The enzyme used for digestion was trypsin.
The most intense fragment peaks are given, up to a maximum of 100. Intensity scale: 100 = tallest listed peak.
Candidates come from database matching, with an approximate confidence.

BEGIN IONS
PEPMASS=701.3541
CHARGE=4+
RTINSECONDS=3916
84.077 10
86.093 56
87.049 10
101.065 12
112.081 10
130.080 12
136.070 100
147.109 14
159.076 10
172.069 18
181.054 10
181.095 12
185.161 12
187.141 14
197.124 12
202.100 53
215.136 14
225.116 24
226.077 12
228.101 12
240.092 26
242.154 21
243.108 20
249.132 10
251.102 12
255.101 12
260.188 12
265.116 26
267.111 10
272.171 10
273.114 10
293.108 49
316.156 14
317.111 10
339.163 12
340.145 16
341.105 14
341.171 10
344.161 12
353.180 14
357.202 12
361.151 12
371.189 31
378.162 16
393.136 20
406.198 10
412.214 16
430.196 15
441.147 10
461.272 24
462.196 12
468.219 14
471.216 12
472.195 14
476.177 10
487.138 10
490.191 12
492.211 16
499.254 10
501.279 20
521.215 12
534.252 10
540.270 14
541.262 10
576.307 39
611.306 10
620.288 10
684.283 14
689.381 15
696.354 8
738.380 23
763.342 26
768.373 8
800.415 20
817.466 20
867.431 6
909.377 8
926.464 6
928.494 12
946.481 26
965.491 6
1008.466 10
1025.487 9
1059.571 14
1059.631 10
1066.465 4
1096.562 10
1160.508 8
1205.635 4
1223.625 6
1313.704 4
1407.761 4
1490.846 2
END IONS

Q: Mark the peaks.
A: 147.109 = y1, 243.108 = int GNA, 260.188 = y2, 265.116 = a2, 293.108 = b2, 316.156 = int LDS, 317.111 = int DSN, 344.161 = int TGNA, 353.180 = int ELQ-H2O, 357.202 = y3-NH3, 371.189 = int ELQ, 378.162 = int DYV, 393.136 = int NDY, 406.198 = b3, 430.196 = int LDSN, 461.272 = y4, 471.216 = int LQND, 492.211 = int NDYV, 534.252 = b4, 576.307 = y5, 689.381 = y6, 763.342 = b6, 800.415 = y7-NH3, 817.466 = y7, 909.377 = b7-NH3, 928.494 = y8-H2O, 946.481 = y8, 1008.466 = b8-NH3, 1025.487 = b8, 1059.571 = y9, 1205.635 = y10-NH3, 1407.761 = y12

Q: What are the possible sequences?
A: YELQNDYVVLTGNAYLEQLDSNIK
Confidence: 0.99

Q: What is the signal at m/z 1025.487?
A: The peak at m/z 1025.487 belongs to b8, i.e. the first 8 residues (YELQNDYV), charge 1+.

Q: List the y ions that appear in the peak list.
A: y1, y2, y4, y5, y6, y7, y8, y9 and y12.

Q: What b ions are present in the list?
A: b2, b3, b4, b6 and b8.

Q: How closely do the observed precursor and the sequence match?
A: The calculated value is m/z 701.3513, and the resulting error is +4.0 ppm.